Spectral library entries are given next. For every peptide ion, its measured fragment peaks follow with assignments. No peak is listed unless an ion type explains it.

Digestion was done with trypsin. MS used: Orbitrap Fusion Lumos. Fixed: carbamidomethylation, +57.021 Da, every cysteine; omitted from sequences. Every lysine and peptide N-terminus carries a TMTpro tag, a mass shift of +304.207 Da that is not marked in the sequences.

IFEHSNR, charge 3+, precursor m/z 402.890
110.07 (0.95)[Imm-H]  120.08 (0.46)[Imm-F]  175.12 (0.33)[y1]  257.13 (0.29)[y4 2+]  267.11 (0.14)[EH internal]
305.22 (0.42)[tag ion]  376.19 (0.76)[y3]  386.18 (0.16)[y6-H2O 2+]  390.30 (0.41)[a1]  396.89 (0.18)[prec-H2O 3+]
418.30 (1.00)[b1]  513.25 (0.68)[y4]  565.37 (0.59)[b2]  624.29 (0.18)[y5-H2O]  642.29 (0.43)[y5]
694.41 (0.28)[b3]  789.36 (0.30)[y6]
How sure: 99%

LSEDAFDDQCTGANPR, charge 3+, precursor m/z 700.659
120.08 (0.58)[Imm-F]  231.06 (0.09)[DD internal]  244.09 (0.06)[DQ internal]  255.14 (0.19)[y2-NH3]  263.10 (0.09)[FD internal]
272.17 (0.42)[y2]  305.21 (0.07)[tag ion]  332.11 (0.06)[SED internal]  359.12 (0.05)[DDQ internal]  369.19 (0.09)[y3-NH3]
378.13 (0.09)[FDD internal]  386.21 (0.19)[y3]  390.30 (0.06)[a1]  418.30 (0.35)[b1]  457.25 (0.08)[y4]
505.33 (0.16)[b2]  514.27 (0.46)[y5]  615.32 (0.61)[y6]  634.37 (0.22)[b3]  749.40 (1.00)[b4]
775.35 (0.56)[y7]  792.44 (0.10)[a5]  820.44 (0.96)[b5]  886.38 (0.18)[y8-NH3]  903.41 (0.18)[y8]
967.51 (0.18)[b6]  1018.44 (0.11)[y9]  1082.53 (0.14)[b7]  1115.46 (0.06)[y10-H2O]  1133.46 (0.18)[y10]
1197.56 (0.12)[b8]
How sure: 99%

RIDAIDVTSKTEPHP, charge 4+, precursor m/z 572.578
110.07 (0.21)[Imm-H]  116.07 (0.12)[y1]  227.10 (0.07)[EP internal]  235.12 (0.46)[y2-H2O]  253.13 (0.16)[y2]
305.21 (0.11)[tag ion]  345.22 (0.49)[b3 2+]  350.18 (0.14)[y3]  437.28 (0.07)[b5 2+]  494.79 (1.00)[b6 2+]
544.32 (0.40)[b7 2+]  570.01 (0.48)[b10 3+]  585.84 (0.14)[b8-H2O 2+]  603.70 (0.46)[b11 3+]  646.71 (0.79)[b12 3+]
743.44 (0.08)[b4-NH3]  988.58 (0.11)[b6]
How sure: 99%

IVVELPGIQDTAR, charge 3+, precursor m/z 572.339
155.08 (0.10)[PG internal]  175.12 (0.06)[y1]  229.12 (0.03)[VE internal]  246.16 (0.02)[y2]  268.16 (0.05)[LPG internal]
305.22 (0.04)[tag ion]  347.20 (0.22)[y3]  390.30 (0.10)[a1]  396.22 (0.05)[PGIQ internal]  418.30 (0.33)[b1]
429.23 (0.42)[y8 2+]  462.23 (0.11)[y4]  489.37 (0.02)[a2]  511.25 (0.05)[PGIQD internal]  517.37 (0.62)[b2]
588.44 (0.02)[a3]  590.29 (0.28)[y5]  616.43 (0.52)[b3]  703.37 (0.11)[y6]  717.48 (0.09)[a4]
743.37 (0.02)[y7-NH3]  745.48 (0.97)[b4]  760.39 (0.47)[y7]  830.57 (0.03)[a5]  839.43 (0.02)[y8-H2O]
840.42 (0.06)[y8-NH3]  857.44 (1.00)[y8]  858.56 (0.12)[b5]  970.53 (0.03)[y9]  1012.63 (0.02)[b7]
1099.57 (0.02)[y10]
How sure: 99%

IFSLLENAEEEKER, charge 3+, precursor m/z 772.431
305.21 (0.27)[tag ion]  390.30 (0.39)[a1]  418.30 (1.00)[b1]  497.78 (0.23)[y5 2+]  565.37 (0.35)[b2]
652.40 (0.53)[b3]  654.84 (0.27)[y8 2+]  765.48 (0.62)[b4]  766.43 (0.15)[prec-H2O 3+]  766.75 (0.33)[prec-NH3 3+]
775.91 (0.15)[y10 2+]  865.51 (0.14)[y4]  875.97 (0.17)[y12 2+]  878.57 (0.41)[b5]  949.49 (0.68)[y13 2+]
994.55 (0.17)[y5]  1007.61 (0.33)[b6]  1123.59 (0.30)[y6]  1194.62 (0.21)[y7]  1308.67 (0.41)[y8]
1437.71 (0.49)[y9]  1550.79 (0.40)[y10]  1663.89 (0.15)[y11]  1750.91 (0.33)[y12]  1897.97 (0.31)[y13]
How sure: 99%